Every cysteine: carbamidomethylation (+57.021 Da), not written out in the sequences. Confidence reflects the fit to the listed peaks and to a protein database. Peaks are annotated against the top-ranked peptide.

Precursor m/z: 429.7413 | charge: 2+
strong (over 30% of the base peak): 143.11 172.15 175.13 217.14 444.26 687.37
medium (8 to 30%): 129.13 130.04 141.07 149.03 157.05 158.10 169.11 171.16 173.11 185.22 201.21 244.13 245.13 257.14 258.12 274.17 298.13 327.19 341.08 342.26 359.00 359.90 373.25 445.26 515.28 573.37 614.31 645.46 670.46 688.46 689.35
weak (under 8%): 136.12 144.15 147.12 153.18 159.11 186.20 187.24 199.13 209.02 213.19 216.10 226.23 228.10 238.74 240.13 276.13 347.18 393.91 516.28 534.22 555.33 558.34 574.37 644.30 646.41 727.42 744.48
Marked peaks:
147.12 → y(1)
276.13 → y(2)
347.18 → y(3)
444.26 → y(4)
515.28 → y(5)
614.31 → y(6)
727.42 → y(7)
129.13 → y(1)-18
130.04 → y(1)-17
217.14 → a(2)
555.33 → a(6)
445.26 → y(4) isotope
Possible peptides:
  MIVAPAEK [0.99]
Elemental formula: C38H67N9O11S | Matched intensity: 29% | Backbone bonds with an ion: 7 of 7 | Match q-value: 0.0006 | Observed mass: 857.468 Da

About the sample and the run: Species of origin: Mycolicibacterium smegmatis. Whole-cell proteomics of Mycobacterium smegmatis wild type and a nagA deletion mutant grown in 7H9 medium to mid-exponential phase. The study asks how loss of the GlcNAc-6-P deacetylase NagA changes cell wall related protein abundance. The sample: material: whole cells; medium: Middlebrook 7H9; time: mid-exponential phase (OD600 0.8); genotype: nagA deletion mutant. Digested with trypsin. The mass spectrometer was Orbitrap Fusion. Fragments were measured at unit resolution, so match them within 0.5 m/z.